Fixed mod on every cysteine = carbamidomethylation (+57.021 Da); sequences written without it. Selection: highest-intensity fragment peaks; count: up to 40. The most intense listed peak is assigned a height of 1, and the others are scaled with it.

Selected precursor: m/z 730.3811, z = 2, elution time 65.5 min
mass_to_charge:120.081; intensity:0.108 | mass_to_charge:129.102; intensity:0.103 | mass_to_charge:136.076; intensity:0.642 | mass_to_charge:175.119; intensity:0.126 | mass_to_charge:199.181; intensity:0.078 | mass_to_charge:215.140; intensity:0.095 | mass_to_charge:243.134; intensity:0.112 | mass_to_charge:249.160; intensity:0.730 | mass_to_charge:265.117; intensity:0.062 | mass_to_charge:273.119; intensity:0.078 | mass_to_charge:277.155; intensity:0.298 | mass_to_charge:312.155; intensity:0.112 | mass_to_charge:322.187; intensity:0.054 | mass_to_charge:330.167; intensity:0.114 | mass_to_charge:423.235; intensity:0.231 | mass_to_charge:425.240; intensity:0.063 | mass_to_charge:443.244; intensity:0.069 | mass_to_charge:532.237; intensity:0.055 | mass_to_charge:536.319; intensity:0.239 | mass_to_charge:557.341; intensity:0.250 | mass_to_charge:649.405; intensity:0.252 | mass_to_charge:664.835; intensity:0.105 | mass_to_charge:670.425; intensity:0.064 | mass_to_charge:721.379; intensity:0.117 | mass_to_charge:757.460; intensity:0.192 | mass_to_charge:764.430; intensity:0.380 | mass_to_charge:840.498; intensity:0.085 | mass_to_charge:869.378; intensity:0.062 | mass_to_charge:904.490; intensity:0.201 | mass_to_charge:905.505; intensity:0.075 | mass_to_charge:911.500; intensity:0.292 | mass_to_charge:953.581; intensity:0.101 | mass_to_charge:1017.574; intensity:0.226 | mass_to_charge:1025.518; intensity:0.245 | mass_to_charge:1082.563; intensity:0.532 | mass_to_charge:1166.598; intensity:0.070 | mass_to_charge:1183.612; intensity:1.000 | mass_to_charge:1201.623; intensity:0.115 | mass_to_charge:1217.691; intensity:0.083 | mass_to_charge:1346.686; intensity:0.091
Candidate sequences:
1. LYTGNFDIITFR, 99%
PTMs: none
Calculated mass: 1458.7507 Da
Mass error: -2.1 ppm
Backbone bonds with an ion: 10 of 11
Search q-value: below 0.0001
Ion assignments: {"120.081": "imm F", "136.076": "imm Y", "175.119": "y1", "215.140": "int IT", "249.160": "a2", "265.117": "int YT", "273.119": "int TGN", "277.155": "b2", "322.187": "y2", "423.235": "y3", "532.237": "b5-NH3", "536.319": "y4", "649.405": "y5", "664.835": "y11-H2O^2", "721.379": "prec-H2O^2", "764.430": "y6", "911.500": "y7", "1082.563": "y9", "1183.612": "y10", "1346.686": "y11"}

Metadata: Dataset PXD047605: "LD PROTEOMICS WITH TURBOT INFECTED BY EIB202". Organism: Scophthalmus maximus. Experimental condition: material: liver lipid droplets; time: 48 hours post-injection; treatment: PBS injection (control). Protein cleavage by trypsin. Spectra from Q Exactive HF, fragmentation method HCD.